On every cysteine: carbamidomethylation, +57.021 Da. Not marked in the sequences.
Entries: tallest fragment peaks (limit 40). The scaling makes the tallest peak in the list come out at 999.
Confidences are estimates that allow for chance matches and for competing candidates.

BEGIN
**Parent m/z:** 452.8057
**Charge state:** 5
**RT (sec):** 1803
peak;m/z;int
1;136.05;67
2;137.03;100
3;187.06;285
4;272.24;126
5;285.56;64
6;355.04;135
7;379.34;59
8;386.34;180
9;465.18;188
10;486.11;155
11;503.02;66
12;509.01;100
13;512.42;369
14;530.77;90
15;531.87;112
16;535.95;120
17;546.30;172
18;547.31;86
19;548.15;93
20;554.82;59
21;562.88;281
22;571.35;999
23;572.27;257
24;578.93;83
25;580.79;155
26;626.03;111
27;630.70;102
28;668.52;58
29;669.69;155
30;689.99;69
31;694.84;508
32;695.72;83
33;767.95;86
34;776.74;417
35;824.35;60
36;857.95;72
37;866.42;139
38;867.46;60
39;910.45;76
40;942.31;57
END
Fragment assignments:
mz,ion
272.24,y2 +PR
386.34,y3 +N
546.30,y4 +C
580.79,b10^2
630.70,b11^2 +V
694.84,b12^2 +E
857.95,b14^2 +YY
626.03,b15^3 +C
776.74,b13^2 or y12^2
136.05,imm(Y)
Possible peptides: {"TKEEYGHSEVVEYYCNPR": "very strong, 99%"}
Molecular formula: C98H142N26O34S
Precursor error: +0.8 ppm
Backbone bonds with an ion: 6 of 17
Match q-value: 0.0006
Stretches of unproven order: T1-V10, P17-R18

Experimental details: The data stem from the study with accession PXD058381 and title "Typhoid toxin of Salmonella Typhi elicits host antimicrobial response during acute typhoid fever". Species sampled: Homo sapiens. The peptides come from proteins digested with trypsin. Instrument used: LTQ Orbitrap Elite. Fragmentation used: CID. MS2 resolution: low (0.5 m/z tolerance).